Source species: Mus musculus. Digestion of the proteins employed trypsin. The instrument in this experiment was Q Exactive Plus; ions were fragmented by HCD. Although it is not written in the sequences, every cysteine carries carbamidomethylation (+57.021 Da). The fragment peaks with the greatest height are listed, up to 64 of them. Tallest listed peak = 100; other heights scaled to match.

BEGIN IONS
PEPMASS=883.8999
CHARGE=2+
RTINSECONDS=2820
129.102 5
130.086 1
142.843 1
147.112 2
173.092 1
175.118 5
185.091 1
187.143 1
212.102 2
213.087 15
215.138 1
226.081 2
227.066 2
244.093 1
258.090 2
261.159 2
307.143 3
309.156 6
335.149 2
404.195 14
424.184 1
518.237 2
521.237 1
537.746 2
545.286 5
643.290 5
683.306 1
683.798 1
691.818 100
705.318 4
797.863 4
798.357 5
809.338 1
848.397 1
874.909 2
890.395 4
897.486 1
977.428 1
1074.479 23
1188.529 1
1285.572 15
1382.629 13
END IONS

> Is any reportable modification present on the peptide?
No modifications to list.

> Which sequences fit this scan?
1. ATPDPPNPSGQCPICR, 0.99

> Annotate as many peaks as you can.
y12 2+ 691.818, y9 1074.479, y11 1285.572, PD internal 213.087, y12 1382.629, PPN internal 309.156, y4 545.286, y11 2+ 643.290, y14 2+ iso1 798.357, y1 175.118, y5 705.318, y7 890.395, y14 2+ 797.863, CP internal 258.090, y9 2+ 537.746, PN internal 212.102, y2 335.149, y8 977.428, y12-NH3 2+ 683.306, PDPPN internal 521.237, y10 1188.529, PS internal 185.091, DPPN internal 424.184, b2 173.092

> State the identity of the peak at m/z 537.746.
m/z 537.746, ion y9 2+, the last 9 residues (PSGQCPICR), charge 2+.

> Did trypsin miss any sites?
No missed sites.

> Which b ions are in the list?
b2.